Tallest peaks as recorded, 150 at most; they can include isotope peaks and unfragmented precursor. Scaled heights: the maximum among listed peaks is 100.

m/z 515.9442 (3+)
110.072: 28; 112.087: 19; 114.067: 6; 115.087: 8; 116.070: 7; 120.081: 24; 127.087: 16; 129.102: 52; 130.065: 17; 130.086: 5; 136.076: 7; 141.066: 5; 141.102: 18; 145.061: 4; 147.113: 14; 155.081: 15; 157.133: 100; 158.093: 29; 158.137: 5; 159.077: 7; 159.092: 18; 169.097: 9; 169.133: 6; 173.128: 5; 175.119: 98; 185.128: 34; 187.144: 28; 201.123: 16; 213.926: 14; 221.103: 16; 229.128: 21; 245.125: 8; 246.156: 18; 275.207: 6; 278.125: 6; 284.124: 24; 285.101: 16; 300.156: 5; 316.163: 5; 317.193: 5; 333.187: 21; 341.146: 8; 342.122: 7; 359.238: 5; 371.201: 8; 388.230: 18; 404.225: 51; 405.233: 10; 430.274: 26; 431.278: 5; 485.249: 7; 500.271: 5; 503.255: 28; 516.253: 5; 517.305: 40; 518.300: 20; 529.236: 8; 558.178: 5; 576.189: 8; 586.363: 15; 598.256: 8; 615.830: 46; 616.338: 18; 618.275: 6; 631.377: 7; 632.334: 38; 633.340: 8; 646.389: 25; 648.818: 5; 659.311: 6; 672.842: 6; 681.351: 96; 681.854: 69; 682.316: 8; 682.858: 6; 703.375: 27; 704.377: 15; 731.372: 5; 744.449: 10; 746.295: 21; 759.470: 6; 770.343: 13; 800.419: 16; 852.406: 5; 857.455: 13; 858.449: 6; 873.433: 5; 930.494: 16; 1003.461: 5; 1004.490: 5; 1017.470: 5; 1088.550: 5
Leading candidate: ALMSGRGEASGVAIAR (secure)
PTMs: none | Monoisotopic mass: 1544.8093 Da | Mass error: +0.9 ppm
What each peak is: 112.087 -> R-NH3 immonium, 157.133 -> a2, 158.093 -> y1-NH3, 158.137 -> a2 isotope, 175.119 -> y1, 185.128 -> b2, 229.128 -> y2-NH3, 246.156 -> y2, 300.156 -> b6-NH3++, 316.163 -> b3, 359.238 -> y3, 430.274 -> y4, 431.278 -> y4 isotope, 586.363 -> y6, 615.830 -> y13++, 672.842 -> y14-NH3++, 681.351 -> y14++, 681.854 -> y14++ isotope, 744.449 -> y8, 873.433 -> b9, 930.494 -> y10, 1017.470 -> b11
Likely interfering peptide: LKDMNTDDLDAAAR [z=3] - 317.193 -> y3, 388.230 -> y4, 503.255 -> y5, 616.338 -> y6

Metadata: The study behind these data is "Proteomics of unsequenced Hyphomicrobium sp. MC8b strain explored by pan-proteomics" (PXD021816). The sample is from Hyphomicrobium sp. MC8b. Sample conditions: strain: MC8b; material: cells; medium: mineral minimal medium; time: exponential phase; genome: PRJEB40967. Cleaved with trypsin. Measurements were performed with Q Exactive HF as the instrument.